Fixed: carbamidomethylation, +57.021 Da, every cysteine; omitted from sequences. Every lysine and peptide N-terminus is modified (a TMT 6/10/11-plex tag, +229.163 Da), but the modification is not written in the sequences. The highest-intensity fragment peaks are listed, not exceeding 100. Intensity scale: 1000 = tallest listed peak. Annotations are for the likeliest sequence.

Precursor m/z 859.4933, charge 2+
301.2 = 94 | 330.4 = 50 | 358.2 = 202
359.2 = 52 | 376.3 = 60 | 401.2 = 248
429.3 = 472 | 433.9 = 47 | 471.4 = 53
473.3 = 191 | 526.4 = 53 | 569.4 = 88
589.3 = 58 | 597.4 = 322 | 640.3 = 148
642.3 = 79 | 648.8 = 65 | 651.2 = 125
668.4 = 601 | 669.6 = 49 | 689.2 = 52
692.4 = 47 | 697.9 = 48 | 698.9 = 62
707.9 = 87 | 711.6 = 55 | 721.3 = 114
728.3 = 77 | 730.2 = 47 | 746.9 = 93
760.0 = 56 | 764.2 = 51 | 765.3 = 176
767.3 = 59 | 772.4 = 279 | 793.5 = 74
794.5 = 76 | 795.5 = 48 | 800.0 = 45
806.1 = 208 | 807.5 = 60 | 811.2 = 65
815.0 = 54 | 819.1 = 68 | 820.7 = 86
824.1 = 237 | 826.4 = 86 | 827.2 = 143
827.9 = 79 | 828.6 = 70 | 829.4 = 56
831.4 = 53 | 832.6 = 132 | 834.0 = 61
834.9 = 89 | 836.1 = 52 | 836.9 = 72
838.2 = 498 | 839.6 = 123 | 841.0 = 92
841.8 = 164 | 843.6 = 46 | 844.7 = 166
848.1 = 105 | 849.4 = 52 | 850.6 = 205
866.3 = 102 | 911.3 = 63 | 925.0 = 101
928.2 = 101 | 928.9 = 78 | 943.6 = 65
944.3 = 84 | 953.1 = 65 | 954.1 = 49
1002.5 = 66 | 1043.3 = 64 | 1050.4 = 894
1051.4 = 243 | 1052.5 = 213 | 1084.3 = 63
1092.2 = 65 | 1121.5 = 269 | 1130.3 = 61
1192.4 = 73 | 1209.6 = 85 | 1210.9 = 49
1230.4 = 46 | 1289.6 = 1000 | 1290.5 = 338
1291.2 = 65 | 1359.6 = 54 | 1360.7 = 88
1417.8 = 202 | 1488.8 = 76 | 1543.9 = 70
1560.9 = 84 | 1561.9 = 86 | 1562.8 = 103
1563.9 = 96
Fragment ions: 301.2 -> b1, 358.2 -> b2, 401.2 -> a3, 429.3 -> b3, 433.9 -> y8^2, 471.4 -> y4-NH3, 569.4 -> a5, 597.4 -> b5, 668.4 -> b6, 669.6 -> b6+i, 850.6 -> precursor-H2O^2, 1050.4 -> y10, 1051.4 -> y10+i, 1121.5 -> y11, 1289.6 -> y13, 1290.5 -> y13+i, 1359.6 -> b13, 1360.7 -> y14, 1417.8 -> y15, 1543.9 -> b15
Interpretation: AGAPAAPSPPALELAR
Match probability: 0.99
PTMs: only the fixed ones
Chemical formula: C74[13C]4H129N20[15N]O22
Calculated mass: 1716.9726 Da
Cleavages seen: 8 of 15
Protein's organism: Homo sapiens
Residues whose order the peaks leave open: P4-A5, P7-S8, P9-E13, L14-A15

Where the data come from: Sample origin: Homo sapiens. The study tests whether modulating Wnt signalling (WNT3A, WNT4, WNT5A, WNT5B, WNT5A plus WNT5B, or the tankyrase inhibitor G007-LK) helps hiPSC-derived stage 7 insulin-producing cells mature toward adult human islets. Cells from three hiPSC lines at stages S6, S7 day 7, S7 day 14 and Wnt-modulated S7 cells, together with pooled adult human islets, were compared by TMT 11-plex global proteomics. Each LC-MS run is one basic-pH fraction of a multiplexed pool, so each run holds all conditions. The sample: run type: fraction series; material: hiPSC-derived pancreatic endocrine cells and adult pancreatic islets (mixed in TMT pool); extract: basic pH reversed-phase peptide fraction. Proteolysis: trypsin. Recorded with CID fragmentation (instrument: Orbitrap Fusion). Fragment tolerance: 0.5 m/z.